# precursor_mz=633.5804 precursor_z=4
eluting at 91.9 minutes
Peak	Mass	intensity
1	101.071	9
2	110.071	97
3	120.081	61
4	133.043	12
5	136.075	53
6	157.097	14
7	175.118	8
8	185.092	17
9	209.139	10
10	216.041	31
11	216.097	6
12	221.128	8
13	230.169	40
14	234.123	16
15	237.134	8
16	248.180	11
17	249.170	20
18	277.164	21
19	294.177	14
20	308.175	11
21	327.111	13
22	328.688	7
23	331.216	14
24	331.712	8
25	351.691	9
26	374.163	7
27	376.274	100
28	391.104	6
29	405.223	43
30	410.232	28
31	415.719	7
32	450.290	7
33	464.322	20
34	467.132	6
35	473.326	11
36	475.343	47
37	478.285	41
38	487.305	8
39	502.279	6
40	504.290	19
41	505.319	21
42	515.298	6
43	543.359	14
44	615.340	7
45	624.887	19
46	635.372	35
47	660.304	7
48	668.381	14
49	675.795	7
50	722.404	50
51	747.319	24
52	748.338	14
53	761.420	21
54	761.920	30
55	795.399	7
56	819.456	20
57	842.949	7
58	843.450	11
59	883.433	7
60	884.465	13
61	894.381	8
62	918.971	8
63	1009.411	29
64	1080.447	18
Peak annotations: y1 (376.274), y2 (505.319), y3 (748.338), y8^2 (660.304), b1 (331.216), b2 (478.285), b3 (615.340), b3^2 (308.175), b4^2 (351.691), b5^2 (415.719), b11^2 (761.420), b12^2 (842.949), y2-H2O (487.305), a2 (450.290), imm(Q) (101.071), imm(H) (110.071), imm(F) (120.081), imm(Y) (136.075), imm(Y(ph)) (216.041), whole tag (230.169), b11^2+i (761.920), b12^2+i (843.450)
ID: (+229.16)-TFHSQLLRPPDYVY(+79.97)EK(+229.16) (prob. 0.75); else (+229.16)-TFHSQLLRPPDY(+79.97)VYEK(+229.16) (prob. 0.20)
The site of the modification is ambiguous.
Protein match: Transmembrane protein 132B (Tmem132b, F7BAB2) | Measured neutral mass: 2530.292 Da

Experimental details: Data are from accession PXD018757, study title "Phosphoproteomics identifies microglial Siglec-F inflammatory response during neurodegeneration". Material from Mus musculus was analysed. Digestion enzyme: trypsin. Fragmentation technique: HCD.